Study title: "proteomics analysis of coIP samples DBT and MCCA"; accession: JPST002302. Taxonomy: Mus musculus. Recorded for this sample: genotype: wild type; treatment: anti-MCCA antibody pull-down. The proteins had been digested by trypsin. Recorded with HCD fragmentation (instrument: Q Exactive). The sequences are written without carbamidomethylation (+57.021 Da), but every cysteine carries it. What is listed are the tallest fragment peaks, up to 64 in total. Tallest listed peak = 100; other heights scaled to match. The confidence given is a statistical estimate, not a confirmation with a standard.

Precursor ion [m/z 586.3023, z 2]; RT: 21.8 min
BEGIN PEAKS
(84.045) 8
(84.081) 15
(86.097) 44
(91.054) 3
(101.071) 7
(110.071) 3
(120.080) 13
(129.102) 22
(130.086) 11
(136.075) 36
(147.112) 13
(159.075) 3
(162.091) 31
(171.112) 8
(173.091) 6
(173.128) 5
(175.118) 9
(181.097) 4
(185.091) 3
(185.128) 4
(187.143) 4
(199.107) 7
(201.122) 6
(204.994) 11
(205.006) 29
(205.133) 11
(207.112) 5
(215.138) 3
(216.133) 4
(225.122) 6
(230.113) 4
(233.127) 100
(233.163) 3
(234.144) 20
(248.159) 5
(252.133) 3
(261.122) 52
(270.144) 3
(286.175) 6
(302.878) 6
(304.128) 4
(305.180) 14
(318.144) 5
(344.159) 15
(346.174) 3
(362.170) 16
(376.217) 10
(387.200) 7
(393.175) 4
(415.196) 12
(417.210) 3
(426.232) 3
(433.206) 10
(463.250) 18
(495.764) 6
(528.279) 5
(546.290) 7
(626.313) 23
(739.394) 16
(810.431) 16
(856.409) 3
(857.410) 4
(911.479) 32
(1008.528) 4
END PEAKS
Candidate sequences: {"[Delta:H(2)C(2)]-YATALYSAASK": "65%"}
Measured neutral mass: 1170.590 Da
Labelled peaks: [(84.081, "Imm-K-NH3"), (86.097, "Imm-L/I"), (129.102, "y_1-H2O"), (130.086, "y_1-NH3"), (136.075, "Imm-Y"), (147.112, "y_1"), (159.075, "int. SA"), (162.091, "a_1"), (173.091, "int. AT"), (185.128, "int. AL"), (216.133, "y_2-H2O"), (230.113, "int. SAA"), (233.127, "a_2"), (234.144, "y_2"), (261.122, "b_2"), (286.175, "int. TAL"), (305.180, "y_3"), (344.159, "b_3-H2O"), (362.170, "b_3"), (376.217, "y_4"), (393.175, "int. YSAA"), (415.196, "b_4-H2O"), (433.206, "b_4"), (463.250, "y_5"), (528.279, "b_5-H2O"), (546.290, "b_5"), (626.313, "y_6"), (739.394, "y_7"), (810.431, "y_8"), (911.479, "y_9")]